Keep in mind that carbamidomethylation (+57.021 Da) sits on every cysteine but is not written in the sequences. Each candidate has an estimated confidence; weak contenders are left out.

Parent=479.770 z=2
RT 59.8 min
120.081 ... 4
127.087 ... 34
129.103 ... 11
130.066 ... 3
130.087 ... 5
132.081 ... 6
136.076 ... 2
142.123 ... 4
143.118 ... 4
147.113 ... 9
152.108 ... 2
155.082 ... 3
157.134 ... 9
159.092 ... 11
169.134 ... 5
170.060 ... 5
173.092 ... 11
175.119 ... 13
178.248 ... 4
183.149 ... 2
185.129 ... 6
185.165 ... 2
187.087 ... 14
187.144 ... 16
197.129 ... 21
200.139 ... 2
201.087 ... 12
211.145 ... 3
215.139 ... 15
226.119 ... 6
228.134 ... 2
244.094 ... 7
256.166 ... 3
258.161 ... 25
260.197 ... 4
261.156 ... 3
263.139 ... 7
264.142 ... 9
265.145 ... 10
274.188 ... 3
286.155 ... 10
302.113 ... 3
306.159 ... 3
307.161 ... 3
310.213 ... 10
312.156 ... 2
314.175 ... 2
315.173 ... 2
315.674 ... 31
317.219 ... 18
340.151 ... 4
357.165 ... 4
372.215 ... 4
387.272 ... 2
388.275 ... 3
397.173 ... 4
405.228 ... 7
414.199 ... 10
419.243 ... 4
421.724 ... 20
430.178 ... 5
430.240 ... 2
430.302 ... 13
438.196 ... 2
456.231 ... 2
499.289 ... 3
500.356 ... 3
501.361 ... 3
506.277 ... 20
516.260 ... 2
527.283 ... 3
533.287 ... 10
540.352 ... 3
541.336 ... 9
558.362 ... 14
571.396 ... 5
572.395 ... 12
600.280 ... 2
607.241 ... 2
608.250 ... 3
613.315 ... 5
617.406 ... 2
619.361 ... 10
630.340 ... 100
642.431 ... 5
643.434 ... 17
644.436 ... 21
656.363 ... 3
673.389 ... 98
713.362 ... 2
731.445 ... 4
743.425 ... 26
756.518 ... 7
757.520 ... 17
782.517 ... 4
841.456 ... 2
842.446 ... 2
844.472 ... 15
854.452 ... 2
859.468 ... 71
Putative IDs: {"VWDQLGLK": "almost certain"}
Modified residues: none
Theoretical neutral mass: 957.5284 Da
Intensity explained: 34%
Neutral mass: 957.525 Da
Order not shown by the fragments: none
Labelled peaks: y1-H2O at 129.103, y1-NH3 at 130.087, y1 at 147.113, imm W at 159.092, a2 at 258.161, y2 at 260.197, b2 at 286.155, y3 at 317.219, int. DQLG at 414.199, y7-NH3^2+ at 421.724, y7^2+ at 430.240, y4 at 430.302, y5-NH3 at 541.336, y5 at 558.362, y6-NH3 at 656.363, y6 at 673.389, y7-H2O at 841.456, y7-NH3 at 842.446, y7 at 859.468
Probable co-eluting peptide: LTLPQMVR/2 at m/z 479.28, with y1 at 175.119, b2 at 215.139, y2 at 274.188, y3 at 405.228, y4 at 533.287, y5 at 630.340, y6 at 743.425, y7 at 844.472

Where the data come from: The sample was obtained from Moorella thermoacetica ATCC 39073. The sample: strain: ATCC 39073. Digestion enzyme: trypsin. Run on Orbitrap Fusion Lumos, fragmented with HCD.